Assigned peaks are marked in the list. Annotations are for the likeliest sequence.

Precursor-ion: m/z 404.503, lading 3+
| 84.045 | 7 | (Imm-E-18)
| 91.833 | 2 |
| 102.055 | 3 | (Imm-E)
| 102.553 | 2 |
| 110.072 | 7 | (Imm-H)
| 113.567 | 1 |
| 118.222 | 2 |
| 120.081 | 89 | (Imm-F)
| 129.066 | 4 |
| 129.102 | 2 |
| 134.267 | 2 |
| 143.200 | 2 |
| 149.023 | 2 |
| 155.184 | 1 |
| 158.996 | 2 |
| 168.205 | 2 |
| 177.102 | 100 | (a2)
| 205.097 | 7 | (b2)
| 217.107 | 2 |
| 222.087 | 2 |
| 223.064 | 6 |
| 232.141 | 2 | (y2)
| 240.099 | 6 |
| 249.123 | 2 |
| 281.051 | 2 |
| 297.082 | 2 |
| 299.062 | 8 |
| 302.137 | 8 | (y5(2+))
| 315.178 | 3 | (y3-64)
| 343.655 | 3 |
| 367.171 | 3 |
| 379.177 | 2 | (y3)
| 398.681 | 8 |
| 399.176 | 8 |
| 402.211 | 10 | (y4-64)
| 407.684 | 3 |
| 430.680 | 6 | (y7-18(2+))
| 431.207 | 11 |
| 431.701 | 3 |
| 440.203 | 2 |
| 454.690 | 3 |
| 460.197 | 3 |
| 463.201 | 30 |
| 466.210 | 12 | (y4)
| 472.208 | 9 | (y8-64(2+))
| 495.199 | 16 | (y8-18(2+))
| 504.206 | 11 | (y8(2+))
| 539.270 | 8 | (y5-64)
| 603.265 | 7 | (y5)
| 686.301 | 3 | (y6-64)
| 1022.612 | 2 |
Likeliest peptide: GFEQM(ox)HSM(ox)GR
How sure: almost certain, 99%
Could also be: -
Mods: oxidation on M5 and oxidation on M8
Explained intensity: 70%
Cleavages seen: 5 of 9

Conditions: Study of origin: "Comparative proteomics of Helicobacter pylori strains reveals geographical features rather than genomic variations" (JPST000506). Experimental condition: organism: Helicobacter pylori. enzyme=trypsin.